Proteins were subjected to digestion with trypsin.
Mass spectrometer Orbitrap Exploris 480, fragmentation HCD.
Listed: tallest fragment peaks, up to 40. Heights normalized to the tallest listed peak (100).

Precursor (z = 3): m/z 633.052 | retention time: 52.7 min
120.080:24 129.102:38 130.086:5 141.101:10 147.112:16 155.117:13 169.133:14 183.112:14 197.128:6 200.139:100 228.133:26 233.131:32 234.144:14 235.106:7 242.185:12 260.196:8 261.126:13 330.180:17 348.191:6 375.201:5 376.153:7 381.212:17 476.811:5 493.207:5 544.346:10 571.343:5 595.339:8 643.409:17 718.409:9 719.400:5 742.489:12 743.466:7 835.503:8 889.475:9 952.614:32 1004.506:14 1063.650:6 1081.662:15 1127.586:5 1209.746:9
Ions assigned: y1 = 147.112, y2 = 260.196, y5 = 544.346, y6 = 643.409, y9 = 952.614, y9^2 = 476.811, y10 = 1081.662, y11 = 1209.746, b2 = 228.133, b3 = 375.201, y1-18 = 129.102, y1-17 = 130.086, y2-18 = 242.185, y10-18 = 1063.650, a2 = 200.139, internal FS = 235.106, internal IFS-18 = 330.180, internal IFS = 348.191, Imm-F = 120.080
ID: NIFSILKEPLVVNGILK
Confidence: 99%
PTMs: none
Calculated monoisotopic mass: 1896.1448 Da
Share of listed intensity explained: 61%
Cleavages seen: 9 of 16
Neutral mass: 1896.134 Da
Stretches of unproven order: N1-I2, S4-L6, P9-V11, N13-I15
Likely interfering peptide: M[Oxidation]LDFFTIFSK, 2+, precursor 632.82. Ions: y2 = 234.144, b2 = 261.126, b3 = 376.153, y3 = 381.212, y5 = 595.339, y7 = 889.475, y8 = 1004.506